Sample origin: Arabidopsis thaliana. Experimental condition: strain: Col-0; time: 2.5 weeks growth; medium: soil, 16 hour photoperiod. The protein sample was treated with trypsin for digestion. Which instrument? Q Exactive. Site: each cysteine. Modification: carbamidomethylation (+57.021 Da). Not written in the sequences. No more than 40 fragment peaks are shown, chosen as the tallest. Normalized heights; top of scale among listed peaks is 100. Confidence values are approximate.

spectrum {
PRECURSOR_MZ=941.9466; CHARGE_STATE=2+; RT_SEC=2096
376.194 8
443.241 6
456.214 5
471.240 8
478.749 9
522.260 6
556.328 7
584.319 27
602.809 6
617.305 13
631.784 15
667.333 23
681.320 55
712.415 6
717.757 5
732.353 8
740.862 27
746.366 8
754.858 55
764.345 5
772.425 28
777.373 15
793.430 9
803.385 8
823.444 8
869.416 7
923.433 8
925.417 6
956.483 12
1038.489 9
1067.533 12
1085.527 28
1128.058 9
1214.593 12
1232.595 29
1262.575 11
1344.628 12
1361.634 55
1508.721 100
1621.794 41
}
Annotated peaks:
- y(4), 522.26
- b(4), 471.24
- b(5), 584.32
- b(6), 712.42
- b(8), 956.48
- b(8) 2+, 478.75
- b(9), 1085.53
- b(10), 1232.60
- b(11), 1361.63
- b(11) 2+, 681.32
- b(12), 1508.72
- b(12) 2+, 754.86
- b(13), 1621.79
- b(7)-H2O, 823.44
- b(10)-H2O, 1214.59
- b(11)-NH3, 1344.63
- a(4), 443.24
- a(5), 556.33
Best hit: FVSHLKEDEFEFIDQ
Certainty: high, 99%
Precursor mass error: +0.1 ppm | Matched intensity: 66% | Observed mass: 1881.879 Da | Order not fixed by the main ion series: F1-H4, E7-D8, D14-Q15